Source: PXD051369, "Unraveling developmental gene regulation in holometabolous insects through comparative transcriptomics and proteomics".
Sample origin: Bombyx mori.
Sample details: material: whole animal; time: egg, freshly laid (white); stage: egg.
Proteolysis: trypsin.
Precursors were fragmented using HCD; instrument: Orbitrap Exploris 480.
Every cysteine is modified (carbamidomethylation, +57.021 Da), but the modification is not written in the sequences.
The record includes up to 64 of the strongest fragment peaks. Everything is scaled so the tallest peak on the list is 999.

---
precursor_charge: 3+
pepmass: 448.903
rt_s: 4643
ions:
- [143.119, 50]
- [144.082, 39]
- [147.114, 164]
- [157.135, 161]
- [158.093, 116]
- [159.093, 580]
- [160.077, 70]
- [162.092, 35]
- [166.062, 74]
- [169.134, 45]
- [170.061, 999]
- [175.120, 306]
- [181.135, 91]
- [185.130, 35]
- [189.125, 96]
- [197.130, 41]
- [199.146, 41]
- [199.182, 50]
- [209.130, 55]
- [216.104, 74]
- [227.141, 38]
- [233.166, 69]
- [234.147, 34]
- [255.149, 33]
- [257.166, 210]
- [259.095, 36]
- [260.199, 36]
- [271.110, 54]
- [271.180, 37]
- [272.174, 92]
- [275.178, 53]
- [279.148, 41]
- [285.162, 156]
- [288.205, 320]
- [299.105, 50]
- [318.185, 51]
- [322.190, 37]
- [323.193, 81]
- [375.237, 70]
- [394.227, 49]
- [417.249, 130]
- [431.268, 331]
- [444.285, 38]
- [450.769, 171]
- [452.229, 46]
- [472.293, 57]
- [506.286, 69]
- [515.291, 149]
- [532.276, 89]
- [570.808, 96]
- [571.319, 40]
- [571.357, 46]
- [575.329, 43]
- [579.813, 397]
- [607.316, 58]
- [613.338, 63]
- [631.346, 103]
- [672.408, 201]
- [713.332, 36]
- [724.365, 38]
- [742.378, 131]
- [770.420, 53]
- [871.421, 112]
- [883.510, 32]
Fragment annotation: y1 +R 175.120, y2 +L 288.205, y3 +E 417.249, y3 2+ 209.130, y4 +D 532.276, y5 +V 631.346, y6 2+ +R 394.227, y7 2+ +I 450.769, y8 2+ +E 515.291, y9 2+ +E 579.813, y1-NH3 158.093, y2-NH3 271.180, y5-H2O 613.338, y6-NH3 770.420, y7-NH3 883.510, y8-H2O 2+ 506.286, y9-H2O 2+ 570.808, imm. W 159.093
Top hit: WEEIRVDELR (0.99)
Mods: none | Calculated mass: 1343.6834 Da | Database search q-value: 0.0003 | Observed mass: 1343.687 Da